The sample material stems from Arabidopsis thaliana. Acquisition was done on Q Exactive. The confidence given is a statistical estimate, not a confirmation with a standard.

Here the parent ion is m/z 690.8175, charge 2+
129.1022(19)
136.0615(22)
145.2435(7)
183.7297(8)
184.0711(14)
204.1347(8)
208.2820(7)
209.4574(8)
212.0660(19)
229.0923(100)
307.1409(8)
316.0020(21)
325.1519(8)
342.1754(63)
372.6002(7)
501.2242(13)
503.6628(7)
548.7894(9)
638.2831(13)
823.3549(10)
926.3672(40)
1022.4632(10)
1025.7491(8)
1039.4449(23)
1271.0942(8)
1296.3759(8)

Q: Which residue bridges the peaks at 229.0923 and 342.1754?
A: For a gap of 113.0831, the match is leucine or isoleucine (L/I), with residue mass 113.0841.

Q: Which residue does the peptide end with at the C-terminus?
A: Lysine, symbol K.

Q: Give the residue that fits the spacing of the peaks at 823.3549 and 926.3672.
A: A difference of 103.0123 is observed; it matches cysteine (C), residue mass 103.0092.

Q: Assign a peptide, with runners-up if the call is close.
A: NNLICGQHHC(cam)GK - 99%

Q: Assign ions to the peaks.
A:
y2 204.1347
y4 501.2242
y5 638.2831
y7 823.3549
y8 926.3672
y9 1039.4449
b2 229.0923
b3 342.1754
y1-H2O 129.1022
b2-NH3 212.0660
b3-NH3 325.1519

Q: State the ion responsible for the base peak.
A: You are looking at b2 at m/z 229.0923, which corresponds to the first 2 residues (NN), charge 1+.

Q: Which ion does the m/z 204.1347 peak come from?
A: The annotation at m/z 204.1347 is y2, which stands for the last 2 residues (GK), charge 1+.